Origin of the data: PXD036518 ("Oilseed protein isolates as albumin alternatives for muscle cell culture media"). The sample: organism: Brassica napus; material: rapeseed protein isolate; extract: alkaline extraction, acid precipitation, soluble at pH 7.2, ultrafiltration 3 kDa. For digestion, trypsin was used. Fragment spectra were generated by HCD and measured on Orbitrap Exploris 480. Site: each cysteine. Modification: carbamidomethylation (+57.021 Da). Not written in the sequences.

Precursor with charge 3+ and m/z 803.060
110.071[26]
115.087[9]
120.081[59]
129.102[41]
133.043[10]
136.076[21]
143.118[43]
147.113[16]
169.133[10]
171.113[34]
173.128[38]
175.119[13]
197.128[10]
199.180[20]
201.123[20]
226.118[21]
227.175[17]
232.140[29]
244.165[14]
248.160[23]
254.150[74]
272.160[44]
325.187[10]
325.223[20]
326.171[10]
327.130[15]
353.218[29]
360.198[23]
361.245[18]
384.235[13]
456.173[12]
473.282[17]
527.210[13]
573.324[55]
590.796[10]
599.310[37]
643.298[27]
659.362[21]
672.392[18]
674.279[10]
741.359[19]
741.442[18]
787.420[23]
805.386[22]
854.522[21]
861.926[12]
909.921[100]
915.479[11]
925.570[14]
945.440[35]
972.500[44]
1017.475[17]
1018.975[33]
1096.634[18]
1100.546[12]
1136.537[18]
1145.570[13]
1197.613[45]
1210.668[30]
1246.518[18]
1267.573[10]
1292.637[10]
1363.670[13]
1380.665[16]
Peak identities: 147.113 -> y1 +K, 248.160 -> y2 +T, 361.245 -> y3 +L, 573.324 -> y5 +PD, 672.392 -> y6 +V, 787.420 -> y7 +D, 1017.475 -> y9 +DD, 1145.570 -> y10 +K, 1292.637 -> y11 +F, 1363.670 -> y12 +A, 909.921 -> y16++, 945.440 -> y17++ +A, 1018.975 -> y18++ +F, 171.113 -> b2 +GL, 272.160 -> b3 +T, 129.102 -> y1-H2O, 254.150 -> b3-H2O, 353.218 -> b4-H2O, 143.118 -> a2, 244.165 -> a3, 169.133 -> int. VP-CO, 173.128 -> int. TV-CO, 197.128 -> int. VP, 201.123 -> int. TV, 326.171 -> int. PDL, 327.130 -> int. PND, 456.173 -> int. PNDE, 527.210 -> int. PNDEA, 674.279 -> int. PNDEAF, 120.081 -> immonium F
First choice: GLTVFAPNDEAFKDDDVPDLTK [very high, 99%]
Modified residues: none
Chemical formula: C107H163N25O38
Backbone bonds with an ion: 15 of 21
Observed mass: 2406.158 Da